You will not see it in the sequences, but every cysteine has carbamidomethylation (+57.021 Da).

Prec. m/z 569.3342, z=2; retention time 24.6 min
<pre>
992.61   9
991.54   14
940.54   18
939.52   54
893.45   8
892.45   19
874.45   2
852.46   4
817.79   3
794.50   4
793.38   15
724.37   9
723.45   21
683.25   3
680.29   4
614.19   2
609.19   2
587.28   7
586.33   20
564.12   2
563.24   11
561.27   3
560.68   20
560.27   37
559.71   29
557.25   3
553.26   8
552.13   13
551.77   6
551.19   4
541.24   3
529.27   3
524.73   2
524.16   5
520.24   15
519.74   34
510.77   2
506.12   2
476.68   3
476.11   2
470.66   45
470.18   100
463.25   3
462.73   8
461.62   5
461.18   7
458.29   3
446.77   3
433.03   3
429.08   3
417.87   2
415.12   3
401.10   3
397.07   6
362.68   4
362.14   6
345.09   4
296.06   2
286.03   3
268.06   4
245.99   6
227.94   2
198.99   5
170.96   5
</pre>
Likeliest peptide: VVSEHGALVVK (near certain, 99%)
Mods: none
Calculated monoisotopic mass: 1136.6554 Da
Bonds covered: 10 of 10
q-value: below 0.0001
Neutral mass: 1136.654 Da
Residues whose order the peaks leave open: none
Peak labels:
<pre>
992.61   9 b10 13C
991.54   14 b10
940.54   18 y9 13C
939.52   54 y9
893.45   8 b9 13C
892.45   19 b9
874.45   2 b9-H2O
852.46   4 y8
817.79   3 ?
794.50   4 b8 13C
793.38   15 b8
724.37   9 y7 13C
723.45   21 y7
683.25   3 ?
680.29   4 b7
614.19   2 ?
609.19   2 b6
587.28   7 y6 13C
586.33   20 y6
564.12   2 ?
563.24   11 ?
561.27   3 ?
560.68   20 ?
560.27   37 prec-H2O(2+)
559.71   29 ?
557.25   3 ?
553.26   8 ?
552.13   13 b5
551.77   6 ?
551.19   4 ?
541.24   3 ?
529.27   3 y5
524.73   2 ?
524.16   5 ?
520.24   15 ?
519.74   34 y10(2+)
510.77   2 ?
506.12   2 ?
476.68   3 ?
476.11   2 ?
470.66   45 ?
470.18   100 y9(2+)
463.25   3 ?
462.73   8 ?
461.62   5 ?
461.18   7 ?
458.29   3 y4
446.77   3 ?
433.03   3 ?
429.08   3 ?
417.87   2 ?
415.12   3 b4
401.10   3 ?
397.07   6 ?
362.68   4 ?
362.14   6 ?
345.09   4 ?
296.06   2 ?
286.03   3 ?
268.06   4 b3-H2O
245.99   6 ?
227.94   2 ?
198.99   5 ?
170.96   5 ?
</pre>

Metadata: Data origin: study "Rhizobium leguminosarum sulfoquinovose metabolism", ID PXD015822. The origin of the sample is Rhizobium cf. leguminosarum. The study examines how Rhizobium leguminosarum metabolises sulfoquinovose by comparing whole-cell proteomes of cultures grown with and without sulfoquinovose. Five biological replicates per growth condition were analysed by label-free quantification. Experimental condition: material: whole cell lysate; treatment: sulfoquinovose. Digestion protease: trypsin. Spectra were acquired by CID fragmentation; the instrument was LTQ Orbitrap Elite. Expect fragment mass errors of up to 0.5 m/z.